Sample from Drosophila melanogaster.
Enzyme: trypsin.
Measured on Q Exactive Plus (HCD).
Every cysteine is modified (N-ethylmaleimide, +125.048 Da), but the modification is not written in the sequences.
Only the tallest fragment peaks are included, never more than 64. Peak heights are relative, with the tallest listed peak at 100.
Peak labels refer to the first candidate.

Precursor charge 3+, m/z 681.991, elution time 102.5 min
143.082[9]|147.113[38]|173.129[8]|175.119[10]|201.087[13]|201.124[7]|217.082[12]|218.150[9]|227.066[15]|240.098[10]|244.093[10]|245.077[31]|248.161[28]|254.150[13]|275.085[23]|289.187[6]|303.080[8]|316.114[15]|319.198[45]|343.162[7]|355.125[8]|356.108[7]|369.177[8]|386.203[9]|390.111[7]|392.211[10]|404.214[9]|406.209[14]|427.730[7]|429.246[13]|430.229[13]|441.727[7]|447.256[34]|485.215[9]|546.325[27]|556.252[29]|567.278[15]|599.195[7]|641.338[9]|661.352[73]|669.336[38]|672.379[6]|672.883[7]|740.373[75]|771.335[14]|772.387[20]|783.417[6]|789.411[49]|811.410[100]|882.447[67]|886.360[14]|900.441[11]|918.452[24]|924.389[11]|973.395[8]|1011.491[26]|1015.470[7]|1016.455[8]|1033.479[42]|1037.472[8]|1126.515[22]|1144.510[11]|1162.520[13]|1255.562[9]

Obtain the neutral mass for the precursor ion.
Subtract 1.00728 from the m/z and multiply the result by 3: 2042.951 Da.

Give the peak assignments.
147.113 y(1)
248.161 y(2)
319.198 y(3)
447.256 y(4)
546.325 y(5)
661.352 y(6)
789.411 y(7)
918.452 y(8)
1033.479 y(9)
1162.520 y(10)
485.215 b(4)
556.252 b(5)
669.336 b(6)
740.373 b(7)
811.410 b(8)
406.209 b(8)²⁺
882.447 b(9)
441.727 b(9)²⁺
1011.491 b(10)
1126.515 b(11)
1255.562 b(12)
429.246 y(4)-H2O
430.229 y(4)-NH3
772.387 y(7)-NH3
386.203 y(7)-H2O²⁺
900.441 y(8)-H2O
1015.470 y(9)-H2O
1016.455 y(9)-NH3
1144.510 y(10)-H2O
641.338 a(6)
783.417 a(8)
143.082 internal AA
201.087 internal AE
217.082 internal ED-CO
227.066 internal ED-H2O
244.093 internal QD
245.077 internal ED
316.114 internal AED
343.162 internal QDV

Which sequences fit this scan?
AFEHALAAAEDEQDVQATK
Estimated confidence: 99%

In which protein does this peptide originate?
Helicase domino (dom, Q9NDJ2), residues 1869 to 1887 (other genes whose proteins hold it: 2).

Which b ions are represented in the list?
b4, b5, b6, b7, b8, b9, b10, b11 and b12.

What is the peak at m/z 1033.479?
The m/z 1033.479 peak is y(9), meaning the last 9 residues (DEQDVQATK), charge 1+.

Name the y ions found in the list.
y1, y2, y3, y4, y5, y6, y7, y8, y9 and y10.